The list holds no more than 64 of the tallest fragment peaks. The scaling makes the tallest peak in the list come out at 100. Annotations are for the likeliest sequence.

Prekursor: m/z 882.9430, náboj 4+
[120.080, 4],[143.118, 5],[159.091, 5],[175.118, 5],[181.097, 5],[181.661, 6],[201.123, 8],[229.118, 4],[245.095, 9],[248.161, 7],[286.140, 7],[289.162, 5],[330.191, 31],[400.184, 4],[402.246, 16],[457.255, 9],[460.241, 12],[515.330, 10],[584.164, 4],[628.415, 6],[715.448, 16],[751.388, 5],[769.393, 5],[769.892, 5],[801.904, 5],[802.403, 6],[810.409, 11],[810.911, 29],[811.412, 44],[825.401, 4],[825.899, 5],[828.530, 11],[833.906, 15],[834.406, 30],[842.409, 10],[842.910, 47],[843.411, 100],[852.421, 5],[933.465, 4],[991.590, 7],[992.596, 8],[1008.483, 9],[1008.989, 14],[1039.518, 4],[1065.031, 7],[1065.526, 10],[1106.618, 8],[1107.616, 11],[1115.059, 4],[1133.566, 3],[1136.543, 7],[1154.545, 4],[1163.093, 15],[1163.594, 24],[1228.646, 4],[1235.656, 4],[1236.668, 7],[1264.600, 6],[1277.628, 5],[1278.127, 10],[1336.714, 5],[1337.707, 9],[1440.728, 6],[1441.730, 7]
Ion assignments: 248.161 = y2+ +TK, 460.241 = y4+ +PD, 1008.483 = y18++, 1065.031 = y19++ +I, 1163.093 = y21++ +PV, 1277.628 = y24++ +GGD, 229.118 = b2+ +DL, 286.140 = b3+ +G, 842.409 = y7-H2O+, 201.123 = a2+, 120.080 = F immonium, 1008.989 = y18++ M+1, 1065.526 = y19++ M+1, 1163.594 = y21++ M+1, 1278.127 = y24++ M+1
Top hit: DLGFSTAIGIGGDPVIGTTHIDAIEAFERDPDTK
Est. probability: 90%
Modifications: none
Error: +0.3 ppm
Matched intensity: 20%
Bonds covered: 8 of 33
From protein: Succinate--CoA ligase [ADP-forming] subunit alpha (sucD, P9WGC7)
Neutral mass: 3527.743 Da
Residues the ladder does not order: D1-L2, F4-I10, G11-D13, P14-V15, G17-D30, P31-D32, T33-K34

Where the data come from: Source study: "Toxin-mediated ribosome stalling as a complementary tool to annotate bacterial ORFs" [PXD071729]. Sample from Mycobacterium tuberculosis H37Rv. Peptides were generated by digestion with trypsin. Spectra from Orbitrap Eclipse.